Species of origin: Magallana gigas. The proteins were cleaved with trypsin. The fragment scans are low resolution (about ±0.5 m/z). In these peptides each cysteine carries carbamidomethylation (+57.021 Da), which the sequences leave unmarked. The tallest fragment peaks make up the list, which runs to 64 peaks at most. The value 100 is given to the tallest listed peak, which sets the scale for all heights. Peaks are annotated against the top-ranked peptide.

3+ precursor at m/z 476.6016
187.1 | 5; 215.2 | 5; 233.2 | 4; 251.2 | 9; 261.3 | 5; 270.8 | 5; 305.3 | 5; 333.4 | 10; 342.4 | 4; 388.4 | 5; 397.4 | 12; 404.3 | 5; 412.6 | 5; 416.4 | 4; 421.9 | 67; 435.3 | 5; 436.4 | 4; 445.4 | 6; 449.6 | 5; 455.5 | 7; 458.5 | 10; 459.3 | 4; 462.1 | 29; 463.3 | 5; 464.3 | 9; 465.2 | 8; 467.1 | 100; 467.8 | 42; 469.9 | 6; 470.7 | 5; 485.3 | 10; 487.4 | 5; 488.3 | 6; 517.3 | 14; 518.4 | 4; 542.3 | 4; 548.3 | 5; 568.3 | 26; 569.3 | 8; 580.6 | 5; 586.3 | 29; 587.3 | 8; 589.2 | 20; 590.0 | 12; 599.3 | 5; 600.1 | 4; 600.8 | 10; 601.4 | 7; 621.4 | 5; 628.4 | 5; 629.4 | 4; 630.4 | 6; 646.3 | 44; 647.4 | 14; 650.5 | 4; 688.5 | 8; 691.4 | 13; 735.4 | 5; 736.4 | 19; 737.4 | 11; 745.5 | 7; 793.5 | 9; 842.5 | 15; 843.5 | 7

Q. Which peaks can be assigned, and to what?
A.
mz,ion
388.4,y3
517.3,y4
745.5,y6
842.5,y7
421.9,y7^2
589.2,y10^2
251.2,b2
485.3,b4
586.3,b5
628.4,y5-18
333.4,b6-18^2
568.3,b5-18 or b10-18^2
646.3,y5 or y11^2
518.4,y4 isotope
587.3,b5 isotope
843.5,y7 isotope

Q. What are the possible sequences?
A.
1. HLSFTPVEELKK (0.99)

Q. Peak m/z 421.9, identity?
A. Peak m/z 421.9 -> y7^2: the last 7 residues (PVEELKK), charge 2+.

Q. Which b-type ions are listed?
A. b2, b4 and b5.

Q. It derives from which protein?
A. ATP-dependent 6-phosphofructokinase (A0A8W8NW87), residues 771 to 782 (other genes whose proteins hold it: 1).

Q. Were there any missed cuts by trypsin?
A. 1 missed: after K11.